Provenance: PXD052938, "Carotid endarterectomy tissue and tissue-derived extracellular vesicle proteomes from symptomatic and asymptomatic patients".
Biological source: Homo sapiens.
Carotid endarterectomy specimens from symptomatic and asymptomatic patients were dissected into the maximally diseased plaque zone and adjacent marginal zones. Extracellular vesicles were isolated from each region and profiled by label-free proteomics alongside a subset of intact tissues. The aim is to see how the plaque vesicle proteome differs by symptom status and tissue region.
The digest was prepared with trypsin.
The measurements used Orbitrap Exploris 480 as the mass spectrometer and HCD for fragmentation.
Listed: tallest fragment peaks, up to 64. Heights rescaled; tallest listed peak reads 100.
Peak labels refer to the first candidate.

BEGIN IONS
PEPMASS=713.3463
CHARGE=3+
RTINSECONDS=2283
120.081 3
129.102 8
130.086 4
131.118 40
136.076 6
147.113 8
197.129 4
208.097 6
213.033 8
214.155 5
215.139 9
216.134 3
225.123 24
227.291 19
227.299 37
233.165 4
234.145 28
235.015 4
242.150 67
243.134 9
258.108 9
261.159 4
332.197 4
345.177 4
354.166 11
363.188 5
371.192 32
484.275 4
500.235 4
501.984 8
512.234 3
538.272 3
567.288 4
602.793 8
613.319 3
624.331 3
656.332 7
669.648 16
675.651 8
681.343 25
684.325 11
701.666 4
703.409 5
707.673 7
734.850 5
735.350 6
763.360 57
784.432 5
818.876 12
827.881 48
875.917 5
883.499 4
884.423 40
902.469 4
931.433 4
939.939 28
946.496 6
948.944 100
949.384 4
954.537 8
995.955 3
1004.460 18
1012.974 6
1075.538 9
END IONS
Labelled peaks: y1 +K = 147.113, y2 +S = 234.145, y3 +E = 363.188, y6 +RAL = 703.409, y8 +NE = 946.496, y9 +E = 1075.538, y9++ = 538.272, y10++ +E = 602.793, y11++ +Y = 684.325, y12++ +T = 734.850, y13++ +G = 763.360, y14++ +E = 827.881, y15++ +L = 884.423, y16++ +E = 948.944, y17++ +Q = 1012.974, y17+++ = 675.651, b2 +LQ = 242.150, b3 +E = 371.192, b4 +L = 484.275, b5 +E = 613.319, y1-H2O = 129.102, y1-NH3 = 130.086, y2-H2O = 216.134, y3-H2O = 345.177, y14-H2O++ = 818.876, y15-NH3++ = 875.917, y16-H2O++ = 939.939, y17-NH3++ = 1004.460, b2-NH3 = 225.123, b3-NH3 = 354.166, a2 = 214.155, parent-NH3+++ = 707.673, internal-EL-CO = 215.139, internal-EL = 243.134, internal-QE = 258.108, internal-QELE = 500.235, immonium Y = 136.076, y12++ isotope = 735.350
First choice: LQELEGTYEENERALESK [confident]
Theoretical neutral mass: 2137.0175 Da
Intensity explained: 73%
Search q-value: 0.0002
Protein's organism: Homo sapiens
Neutral mass: 2137.017 Da
Order not shown by the fragments: N11-E12, R13-L15